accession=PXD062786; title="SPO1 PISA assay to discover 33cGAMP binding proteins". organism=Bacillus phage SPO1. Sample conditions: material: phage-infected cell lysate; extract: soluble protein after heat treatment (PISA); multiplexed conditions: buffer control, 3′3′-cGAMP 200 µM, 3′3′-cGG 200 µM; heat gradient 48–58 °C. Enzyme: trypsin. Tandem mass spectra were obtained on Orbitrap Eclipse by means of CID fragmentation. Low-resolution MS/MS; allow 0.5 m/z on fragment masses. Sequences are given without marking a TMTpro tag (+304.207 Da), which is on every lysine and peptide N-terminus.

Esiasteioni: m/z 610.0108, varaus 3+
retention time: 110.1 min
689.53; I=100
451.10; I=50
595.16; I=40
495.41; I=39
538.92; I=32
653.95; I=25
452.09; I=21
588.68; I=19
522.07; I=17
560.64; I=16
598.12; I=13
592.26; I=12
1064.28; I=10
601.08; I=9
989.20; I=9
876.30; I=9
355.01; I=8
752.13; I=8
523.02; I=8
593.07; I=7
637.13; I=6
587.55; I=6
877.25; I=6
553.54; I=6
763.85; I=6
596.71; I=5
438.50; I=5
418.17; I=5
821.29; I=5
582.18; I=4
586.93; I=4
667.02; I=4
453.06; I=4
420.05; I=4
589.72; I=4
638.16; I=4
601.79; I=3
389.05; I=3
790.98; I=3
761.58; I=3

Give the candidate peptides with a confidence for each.
IETVEISDDAK
Conf.: very strong, 99%

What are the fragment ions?
418.17: b1
420.05: y5 2+
438.50: b5 2+
451.10: y1
452.09: y1 isotope
495.41: b6 2+
522.07: y2
523.02: y2 isotope
538.92: b7 2+
637.13: y3
653.95: b9 2+
689.53: b10 2+
752.13: y4
821.29: y5-H2O
876.30: b5
877.25: b5 isotope
1064.28: y7-NH3

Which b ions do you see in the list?
b1, b5, b6, b7, b9 and b10.

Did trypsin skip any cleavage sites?
None present.